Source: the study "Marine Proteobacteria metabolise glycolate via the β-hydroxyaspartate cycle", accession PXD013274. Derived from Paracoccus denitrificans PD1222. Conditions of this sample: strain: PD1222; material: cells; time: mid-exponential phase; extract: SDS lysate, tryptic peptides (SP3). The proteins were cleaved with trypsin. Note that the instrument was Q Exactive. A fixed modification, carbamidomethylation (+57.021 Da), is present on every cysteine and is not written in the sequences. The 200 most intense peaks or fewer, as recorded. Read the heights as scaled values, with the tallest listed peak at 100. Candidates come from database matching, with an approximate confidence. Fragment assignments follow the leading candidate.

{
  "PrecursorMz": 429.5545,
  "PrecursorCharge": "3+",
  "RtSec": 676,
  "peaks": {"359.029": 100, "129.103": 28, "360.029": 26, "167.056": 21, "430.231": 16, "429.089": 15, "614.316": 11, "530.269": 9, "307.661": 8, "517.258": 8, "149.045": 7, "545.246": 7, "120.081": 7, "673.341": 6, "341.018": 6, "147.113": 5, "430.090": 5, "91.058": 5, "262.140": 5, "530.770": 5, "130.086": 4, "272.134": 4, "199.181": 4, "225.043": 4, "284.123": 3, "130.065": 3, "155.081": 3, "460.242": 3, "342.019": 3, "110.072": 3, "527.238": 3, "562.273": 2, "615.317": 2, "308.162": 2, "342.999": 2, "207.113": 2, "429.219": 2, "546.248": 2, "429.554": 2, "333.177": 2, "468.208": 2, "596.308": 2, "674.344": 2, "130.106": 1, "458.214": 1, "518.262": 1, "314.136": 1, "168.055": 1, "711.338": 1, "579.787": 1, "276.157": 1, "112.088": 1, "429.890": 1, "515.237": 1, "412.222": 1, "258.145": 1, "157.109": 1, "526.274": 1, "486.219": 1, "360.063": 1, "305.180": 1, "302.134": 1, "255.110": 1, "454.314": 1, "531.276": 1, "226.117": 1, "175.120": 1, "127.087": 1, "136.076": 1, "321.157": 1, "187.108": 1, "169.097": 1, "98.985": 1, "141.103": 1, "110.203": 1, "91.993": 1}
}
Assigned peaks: 129.103 (y1-H2O); 614.316 (y6); 307.661 (y6++); 517.258 (y5); 545.246 (b4); 673.341 (b5); 147.113 (y1); 130.086 (y1-NH3); 272.134 (b2); 460.242 (y4); 527.238 (b4-H2O); 615.317 (y6 iso1); 308.162 (y6++ iso1); 546.248 (b4 iso1); 429.554 (parent+++); 468.208 (internal-PGPSE); 596.308 (y6-H2O); 674.344 (b5 iso1); 130.106 (y1-H2O iso1); 458.214 (b3); 518.262 (y5 iso1); 314.136 (internal-PSE); 276.157 (y2); 112.088 (imm. R-NH3); 429.890 (parent+++ iso1); 258.145 (y2-H2O); 255.110 (b2-NH3)
Sequence: RDWSKPGPSEK [secure, 99%]
PTMs: none
Theoretical neutral mass: 1285.6415 Da
Mass error: +0.1 ppm
Matched intensity: 28%
Source protein: Protein-export membrane protein SecF (secF, A1B1X2)
Residues: 306-316
Species: Paracoccus denitrificans
Observed mass: 1285.642 Da
Order taken from the database: R1-D2, P8-S9